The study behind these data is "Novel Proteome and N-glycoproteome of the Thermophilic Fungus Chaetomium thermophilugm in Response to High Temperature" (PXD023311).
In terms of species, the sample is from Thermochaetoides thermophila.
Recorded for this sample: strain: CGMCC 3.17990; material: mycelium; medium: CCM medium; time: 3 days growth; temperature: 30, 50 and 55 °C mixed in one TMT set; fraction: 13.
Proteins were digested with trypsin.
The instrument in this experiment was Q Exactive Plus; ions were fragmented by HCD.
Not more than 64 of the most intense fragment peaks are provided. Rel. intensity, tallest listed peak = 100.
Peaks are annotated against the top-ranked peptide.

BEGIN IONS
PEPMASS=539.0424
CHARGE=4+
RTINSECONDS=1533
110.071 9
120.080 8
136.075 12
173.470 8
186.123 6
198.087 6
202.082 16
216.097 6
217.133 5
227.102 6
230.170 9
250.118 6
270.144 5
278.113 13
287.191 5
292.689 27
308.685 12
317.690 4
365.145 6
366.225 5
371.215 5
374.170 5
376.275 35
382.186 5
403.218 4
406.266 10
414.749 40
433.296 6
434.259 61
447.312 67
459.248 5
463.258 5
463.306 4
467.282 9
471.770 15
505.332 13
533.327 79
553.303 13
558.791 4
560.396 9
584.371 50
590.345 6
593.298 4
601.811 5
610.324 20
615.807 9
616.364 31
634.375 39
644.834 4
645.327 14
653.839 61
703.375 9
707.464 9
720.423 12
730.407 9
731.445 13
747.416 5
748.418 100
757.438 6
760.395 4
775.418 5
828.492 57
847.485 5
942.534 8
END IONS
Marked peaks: {"y1+ +K[+229.1629]": 376.275, "y2+ +A": 447.312, "y3+ +H": 584.371, "y3++": 292.689, "y4+ +F": 731.445, "y4++": 366.225, "y5+ +P": 828.492, "y5++": 414.749, "y6+ +N": 942.534, "y6++": 471.770, "y7++ +Y": 553.303, "y8++ +N": 610.324, "y9++ +S": 653.839, "y10++ +V": 703.375, "y11++ +N": 760.395, "b1+ +[+229.1629]-G": 287.191, "b2+ +F": 434.259, "b3+ +V": 533.327, "b4+ +T": 634.375, "b5+ +N": 748.418, "b6+ +V": 847.485, "y6-NH3++": 463.258, "y8-NH3++": 601.811, "y9-H2O++": 644.834, "y9-NH3++": 645.327, "b4-H2O+": 616.364, "b5-H2O+": 730.407, "a2+": 406.266, "a3+": 505.332, "a5+": 720.423, "TN-H2O internal": 198.087, "SN internal": 202.082, "TN internal": 216.097, "NY-CO internal": 250.118, "NY internal": 278.113, "SNY internal": 365.145, "PFH internal": 382.186, "Imm-H": 110.071, "Imm-F": 120.080, "Imm-Y": 136.075, "cleaved tag": 230.170}
Putative IDs:
* [+229.1629]-GFVTNVSNYNPFHAK[+229.1629] | 99%
Modified residues: a TMT 6/10/11-plex tag on the N-terminus and a TMT 6/10/11-plex tag on K15
Molecular formula: C94[13C]8H151N23[15N]2O26
Calculated monoisotopic mass: 2152.1471 Da
Share of listed intensity explained: 87%
Protein match: Glucanase (CTHT_0042000, G0SAE6)
Taxon: Chaetomium thermophilum